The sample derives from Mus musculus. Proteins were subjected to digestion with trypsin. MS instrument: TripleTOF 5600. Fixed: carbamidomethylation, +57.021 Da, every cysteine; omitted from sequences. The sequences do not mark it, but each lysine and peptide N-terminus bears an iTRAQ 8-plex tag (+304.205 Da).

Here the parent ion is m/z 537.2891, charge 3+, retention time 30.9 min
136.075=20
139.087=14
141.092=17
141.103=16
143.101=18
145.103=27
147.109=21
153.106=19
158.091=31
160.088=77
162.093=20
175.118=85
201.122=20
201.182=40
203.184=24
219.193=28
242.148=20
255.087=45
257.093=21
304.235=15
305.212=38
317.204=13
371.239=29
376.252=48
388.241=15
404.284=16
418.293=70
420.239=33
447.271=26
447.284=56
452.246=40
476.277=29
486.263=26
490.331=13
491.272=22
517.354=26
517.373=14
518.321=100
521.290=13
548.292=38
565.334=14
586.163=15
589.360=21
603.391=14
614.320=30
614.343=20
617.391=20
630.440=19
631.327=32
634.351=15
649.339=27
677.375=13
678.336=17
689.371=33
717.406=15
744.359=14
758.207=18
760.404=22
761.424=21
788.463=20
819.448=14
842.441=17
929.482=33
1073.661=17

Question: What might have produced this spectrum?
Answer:
1. AAAVSDIQDLM(ox)R - almost certain

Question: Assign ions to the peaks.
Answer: 158.091 [y(1)-NH3]; 175.118 [y(1)]; 242.148 [internal AAV]; 305.212 [tag ion]; 371.239 [y(3)-CH4SO]; 376.252 [b(1)]; 447.284 [b(2)]; 486.263 [y(4)-CH4SO]; 490.331 [a(3)]; 518.321 [b(3)]; 614.320 [y(5)-CH4SO]; 617.391 [b(4)]; 819.448 [b(6)]

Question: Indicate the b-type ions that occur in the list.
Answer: b1, b2, b3, b4 and b6.